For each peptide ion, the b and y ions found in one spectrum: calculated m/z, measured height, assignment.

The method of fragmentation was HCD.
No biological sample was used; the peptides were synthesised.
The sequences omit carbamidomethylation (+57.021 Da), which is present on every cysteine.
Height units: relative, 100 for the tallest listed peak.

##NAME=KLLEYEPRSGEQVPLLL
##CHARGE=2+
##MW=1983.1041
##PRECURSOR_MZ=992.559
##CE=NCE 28
#,m/z,rel_int,ion
1,870.470,100,b15^2
2,455.323,95,y4
3,927.012,95,b16^2
4,765.402,79,b13^2
5,813.928,36,b14^2
6,715.867,26,b12^2
7,245.186,21,y2
8,776.419,21,b6
9,1208.700,21,y11
10,1529.796,13,b13
11,355.270,10,b3
12,484.313,10,b4
13,242.186,8,b2
14,647.376,8,b5
15,554.391,5,y5
16,1337.742,5,y12
17,1302.669,3,b11
18,1430.727,3,b12
19,1500.806,3,y13
$$$$

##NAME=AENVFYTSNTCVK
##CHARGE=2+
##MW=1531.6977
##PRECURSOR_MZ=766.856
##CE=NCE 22
#,m/z,rel_int,ion
1,1119.514,100,y9
2,972.445,68,y8
3,809.382,45,y7
4,414.198,40,b4
5,315.130,34,b3
6,708.334,20,y6
7,561.267,19,b5
8,724.330,12,b6
9,1218.582,9,y10
10,201.087,7,b2
11,147.113,6,y1
12,621.302,6,y5
13,666.816,6,y11^2
14,1332.625,6,y11
15,406.212,4,y3
16,507.260,4,y4
17,825.378,4,b7
18,246.181,2,y2
19,560.261,2,y9^2
20,1127.500,2,b10
21,1386.599,2,b12
22,731.338,1,y12^2
23,912.410,1,b8
$$$$

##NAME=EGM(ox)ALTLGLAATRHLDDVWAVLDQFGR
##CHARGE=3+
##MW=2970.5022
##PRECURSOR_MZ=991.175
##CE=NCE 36
#,m/z,rel_int,ion
1,1227.648,100,y22^2
2,1120.582,99,y20^2
3,507.267,71,y4
4,1177.124,54,y21^2
5,1190.632,41,y10
6,1305.659,37,y11
7,334.107,33,b3
8,1284.190,30,y23^2
9,905.484,28,y8
10,1091.563,25,y9
11,1035.529,21,y18^2
12,405.144,18,b4
13,1092.071,18,y19^2
14,1319.709,18,y24^2
15,834.447,17,y7
16,735.378,15,y6
17,175.119,14,y1
18,1420.686,14,y12
19,379.209,7,y3
20,1670.828,7,y14
21,622.294,6,y5
22,1000.011,6,y17^2
23,187.071,4,b2
24,232.140,4,y2
$$$$

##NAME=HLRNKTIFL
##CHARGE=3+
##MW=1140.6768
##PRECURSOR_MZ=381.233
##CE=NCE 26
#,m/z,rel_int,ion
1,505.798,100,b8^2
2,132.102,65,y1
3,432.264,63,b7^2
4,279.170,28,y2
5,375.722,19,b6^2
6,251.150,7,b2
7,750.437,6,b6
8,325.198,4,b5^2
9,502.816,4,y8^2
10,649.389,4,b5
11,863.521,3,b7
12,521.294,2,b4
$$$$

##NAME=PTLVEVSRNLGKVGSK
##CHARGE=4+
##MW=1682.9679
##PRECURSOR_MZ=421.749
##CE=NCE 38
#,m/z,rel_int,ion
1,291.166,100,y3
2,390.235,52,y4
3,199.108,43,b2
4,147.113,42,y1
5,637.365,42,y12^2
6,234.145,38,y2
7,686.899,37,y13^2
8,572.844,24,y11^2
9,312.192,23,b3
10,523.309,16,y10^2
11,411.260,11,b4
12,575.351,10,y6
13,518.330,5,y5
14,441.756,4,b8^2
15,498.777,4,b9^2
16,540.303,4,b5
17,555.319,4,b10^2
18,195.621,3,y4^2
19,688.435,3,y7
20,743.441,3,y14^2
21,802.478,3,y8
22,1045.611,3,y10
23,268.164,2,y8^3
24,425.246,2,y12^3
25,484.284,2,b14^3
26,639.371,2,b6
27,882.504,2,b8
28,996.547,2,b9
29,1144.680,2,y11
30,479.793,1,y9^2
31,513.295,1,b15^3
32,1273.722,1,y12
$$$$

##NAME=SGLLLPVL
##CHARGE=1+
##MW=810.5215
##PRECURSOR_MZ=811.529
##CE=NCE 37
#,m/z,rel_int,ion
1,258.145,100,b3
2,328.223,18,y3
3,371.229,15,b4
4,231.170,8,y2
5,145.061,2,b2
6,441.307,2,y4
7,484.313,1,b5
$$$$

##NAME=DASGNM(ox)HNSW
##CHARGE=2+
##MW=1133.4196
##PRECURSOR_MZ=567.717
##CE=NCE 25
#,m/z,rel_int,ion
1,474.685,100,y8^2
2,948.363,72,y8
3,187.071,55,b2
4,861.331,52,y7
5,205.097,39,y1
6,930.337,39,b9
7,465.672,32,b9^2
8,274.103,18,b3
9,292.129,16,y2
10,804.309,14,y6
11,843.305,14,b8
12,510.204,10,y9^2
13,690.266,10,y5
14,543.231,9,y4
15,431.169,6,y7^2
16,402.658,4,y6^2
17,331.125,3,b4
18,729.262,3,b7
19,422.156,2,b8^2
20,445.168,2,b5
21,592.203,2,b6
22,406.172,1,y3
$$$$

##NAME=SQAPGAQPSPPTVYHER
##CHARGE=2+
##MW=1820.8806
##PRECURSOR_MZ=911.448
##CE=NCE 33
#,m/z,rel_int,ion
1,1182.590,100,y10
2,768.384,45,y14^2
3,998.505,30,y8
4,216.098,21,b2
5,1535.760,12,y14
6,803.902,11,y15^2
7,604.284,9,y4
8,640.305,9,b7
9,759.870,9,b15^2
10,804.400,9,y6
11,287.135,8,b3
12,441.209,8,b5
13,499.756,8,y8^2
14,1085.537,8,y9
15,1310.649,8,y11
16,512.246,5,b6
17,175.119,4,y1
18,901.453,4,y7
19,1438.707,4,y13
20,304.162,3,y2
21,591.799,3,y10^2
22,824.390,3,b9
23,1381.675,3,b14
24,703.352,2,y5
25,1518.734,2,b15
26,1606.797,1,y15
$$$$

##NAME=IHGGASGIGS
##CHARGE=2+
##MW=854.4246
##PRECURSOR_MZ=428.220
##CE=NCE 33
#,m/z,rel_int,ion
1,580.284,100,b7
2,163.071,71,y2
3,106.050,52,y1
4,251.150,38,b2
5,693.368,24,b8
6,436.230,13,b5
7,308.172,8,b3
8,523.262,7,b6
9,750.389,7,b9
10,365.193,6,b4
11,276.155,2,y3
12,742.348,2,y9
13,290.646,1,b7^2
$$$$

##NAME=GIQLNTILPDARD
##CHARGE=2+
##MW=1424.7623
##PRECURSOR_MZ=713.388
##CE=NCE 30
#,m/z,rel_int,ion
1,573.263,100,y5
2,299.171,86,b3
3,686.347,76,y6
4,361.183,66,y3
5,1014.521,59,y9
6,799.431,40,y7
7,900.479,40,y8
8,1127.605,34,y10
9,171.113,23,b2
10,412.255,13,b4
11,627.346,9,b6
12,290.146,5,y2
13,476.210,5,y4
14,740.430,5,b7
15,1255.664,4,y11
16,526.298,3,b5
17,628.336,3,y11^2
18,853.514,2,b8
$$$$

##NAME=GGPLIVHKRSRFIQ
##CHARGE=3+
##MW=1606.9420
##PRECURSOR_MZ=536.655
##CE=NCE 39
#,m/z,rel_int,ion
1,698.930,100,y11^2
2,642.388,98,y10^2
3,585.846,46,y9^2
4,147.076,31,y1
5,536.312,27,y8^2
6,212.103,23,b3
7,747.457,17,y12^2
8,467.783,8,y7^2
9,115.050,6,b2
10,325.187,6,b4
11,650.362,5,y5
12,260.160,4,y2
13,403.735,3,y6^2
14,563.330,3,y4
15,407.229,2,y3
16,775.968,1,y13^2
$$$$

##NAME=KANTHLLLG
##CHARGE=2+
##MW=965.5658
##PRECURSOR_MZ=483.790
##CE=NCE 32
#,m/z,rel_int,ion
1,552.289,100,b5
2,333.190,88,b6^2
3,665.373,68,b6
4,389.732,57,b7^2
5,778.457,38,b7
6,189.123,37,y2
7,276.648,37,b5^2
8,446.274,9,b8^2
9,302.207,4,y3
10,838.478,3,y8
11,415.230,2,b4
12,767.441,2,y7
$$$$

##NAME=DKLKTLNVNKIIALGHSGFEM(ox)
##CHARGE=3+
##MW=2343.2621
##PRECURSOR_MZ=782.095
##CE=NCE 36
#,m/z,rel_int,ion
1,166.053,100,y1
2,244.129,95,b2
3,357.213,89,b3
4,964.419,54,y9
5,634.390,52,b11^2
6,780.298,45,y7
7,1077.503,45,y10
8,1026.594,38,b9
9,577.848,32,b10^2
10,295.096,30,y2
11,485.308,29,b4
12,813.483,29,b7
13,723.277,25,y6
14,893.382,25,y8
15,586.218,21,y5
16,699.440,18,b6
17,586.356,16,b5
18,690.932,12,b12^2
19,1154.689,11,b10
20,442.164,9,y3
21,513.801,9,b9^2
22,1190.587,9,y11
23,456.779,7,b8^2
24,1025.594,7,b19^2
25,407.245,5,b7^2
26,726.451,5,b13^2
$$$$